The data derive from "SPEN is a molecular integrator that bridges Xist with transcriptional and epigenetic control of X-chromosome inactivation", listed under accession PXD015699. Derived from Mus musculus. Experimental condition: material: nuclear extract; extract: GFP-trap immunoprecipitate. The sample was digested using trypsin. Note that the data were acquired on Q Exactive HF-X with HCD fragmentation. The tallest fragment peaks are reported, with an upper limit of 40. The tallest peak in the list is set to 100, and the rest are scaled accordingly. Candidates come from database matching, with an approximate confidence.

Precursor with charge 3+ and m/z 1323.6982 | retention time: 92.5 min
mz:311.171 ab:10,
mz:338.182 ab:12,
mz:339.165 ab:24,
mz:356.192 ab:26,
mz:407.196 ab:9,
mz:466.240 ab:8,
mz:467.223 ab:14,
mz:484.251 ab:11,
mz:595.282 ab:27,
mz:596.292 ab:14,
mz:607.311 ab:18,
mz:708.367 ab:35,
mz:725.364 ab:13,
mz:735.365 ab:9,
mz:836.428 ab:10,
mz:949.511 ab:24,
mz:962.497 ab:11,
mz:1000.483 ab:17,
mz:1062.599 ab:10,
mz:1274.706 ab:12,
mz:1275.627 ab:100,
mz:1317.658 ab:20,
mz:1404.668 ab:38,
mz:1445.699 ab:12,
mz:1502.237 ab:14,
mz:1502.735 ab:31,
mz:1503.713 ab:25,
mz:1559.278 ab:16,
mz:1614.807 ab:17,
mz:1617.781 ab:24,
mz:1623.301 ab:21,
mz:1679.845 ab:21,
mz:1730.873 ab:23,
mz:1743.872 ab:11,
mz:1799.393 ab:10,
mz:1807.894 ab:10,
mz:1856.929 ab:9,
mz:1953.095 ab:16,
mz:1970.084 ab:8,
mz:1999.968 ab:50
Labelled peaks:
  1275.627 y11
  1999.968 y18
  1404.668 y12
  708.367 b6-NH3
  595.282 b5-NH3
  356.192 b3
  949.511 b8-NH3
  1617.781 y14
  339.165 b3-NH3
  1730.873 y15
  607.311 y5
  1000.483 y18(2+)
  1953.095 b18-NH3
  467.223 b4-NH3
  338.182 b3-H2O
  1274.706 b24-NH3(2+)
  484.251 b4
  962.497 y8
  836.428 b7-NH3
  1062.599 b20(2+)
  407.196 y3
  735.365 y6
  466.240 b4-H2O
Interpretation: QQVQQLQILLLQAHGGTLPGDINVEPSENLQSLMEK, highly likely, 90%
PTMs: none; Theoretical neutral mass: 3968.0677 Da; Error: +1.3 ppm; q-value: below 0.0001; Protein's organism: Mus musculus; Neutral mass: 3968.073 Da